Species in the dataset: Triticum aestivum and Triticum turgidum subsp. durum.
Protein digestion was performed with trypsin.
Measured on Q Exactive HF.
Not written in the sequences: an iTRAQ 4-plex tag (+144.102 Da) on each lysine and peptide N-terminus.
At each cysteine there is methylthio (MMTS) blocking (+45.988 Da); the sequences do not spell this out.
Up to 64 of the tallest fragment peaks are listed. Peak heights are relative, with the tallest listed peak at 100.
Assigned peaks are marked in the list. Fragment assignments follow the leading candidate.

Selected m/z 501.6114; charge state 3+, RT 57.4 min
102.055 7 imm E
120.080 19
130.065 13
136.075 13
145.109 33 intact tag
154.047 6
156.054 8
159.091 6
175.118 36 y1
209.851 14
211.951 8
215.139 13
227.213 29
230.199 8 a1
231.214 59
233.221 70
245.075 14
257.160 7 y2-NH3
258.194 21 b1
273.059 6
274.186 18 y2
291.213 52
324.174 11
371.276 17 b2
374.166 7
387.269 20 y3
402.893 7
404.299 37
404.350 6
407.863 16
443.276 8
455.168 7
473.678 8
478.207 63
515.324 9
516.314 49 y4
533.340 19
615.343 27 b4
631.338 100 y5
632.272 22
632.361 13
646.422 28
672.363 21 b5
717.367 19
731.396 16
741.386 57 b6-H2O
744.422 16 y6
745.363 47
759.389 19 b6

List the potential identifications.
  LIEDGSLDELVR (prob. 0.99)